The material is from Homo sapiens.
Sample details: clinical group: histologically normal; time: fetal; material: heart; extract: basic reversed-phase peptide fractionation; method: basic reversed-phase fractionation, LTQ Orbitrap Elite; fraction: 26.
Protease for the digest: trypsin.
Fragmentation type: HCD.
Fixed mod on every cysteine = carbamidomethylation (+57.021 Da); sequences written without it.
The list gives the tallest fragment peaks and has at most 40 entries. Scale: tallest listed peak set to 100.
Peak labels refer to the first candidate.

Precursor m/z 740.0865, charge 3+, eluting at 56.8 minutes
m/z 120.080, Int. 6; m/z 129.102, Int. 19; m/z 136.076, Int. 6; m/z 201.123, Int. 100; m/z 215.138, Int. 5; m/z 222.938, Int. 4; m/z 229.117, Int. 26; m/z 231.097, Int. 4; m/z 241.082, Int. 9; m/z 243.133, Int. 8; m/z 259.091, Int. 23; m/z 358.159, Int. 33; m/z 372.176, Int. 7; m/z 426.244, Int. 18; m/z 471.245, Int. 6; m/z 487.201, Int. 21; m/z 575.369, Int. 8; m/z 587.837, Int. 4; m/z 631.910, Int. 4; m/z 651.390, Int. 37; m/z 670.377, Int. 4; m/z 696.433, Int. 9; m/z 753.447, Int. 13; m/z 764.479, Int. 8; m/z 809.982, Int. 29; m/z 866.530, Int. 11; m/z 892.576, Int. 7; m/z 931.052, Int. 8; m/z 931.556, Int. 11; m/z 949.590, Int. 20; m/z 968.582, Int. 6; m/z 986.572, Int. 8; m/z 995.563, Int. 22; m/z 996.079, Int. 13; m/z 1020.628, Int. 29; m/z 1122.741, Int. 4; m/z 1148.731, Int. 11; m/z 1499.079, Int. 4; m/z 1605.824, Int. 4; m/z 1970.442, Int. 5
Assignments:
426.244	y4
651.390	y6 +PK
764.479	y7 +I
892.576	y8 +K
949.590	y9 +G
1020.628	y10 +A
1148.731	y11 +K
753.447	y14^2 +DEL
809.982	y15^2 +I
866.530	y16^2 +I
931.052	y17^2 +E
995.563	y18^2 +E
229.117	b2 +DI
358.159	b3 +E
487.201	b4 +E
986.572	y18-H2O^2
201.123	a2
215.138	internal-IE-CO
231.097	internal-EE-CO
241.082	internal-EE-H2O
243.133	internal-IE
259.091	internal-EE
372.176	internal-IEE
471.245	internal-EIID
931.556	y17^2 13C
Possible peptides:
- DIEEIIDELKAGKIPKPGPR (confident)
Modifications: none
Error: +0.4 ppm
Protein's organism: Homo sapiens
Residues whose order the peaks leave open: D1-I2, D7-L9, P15-K16, P17-R20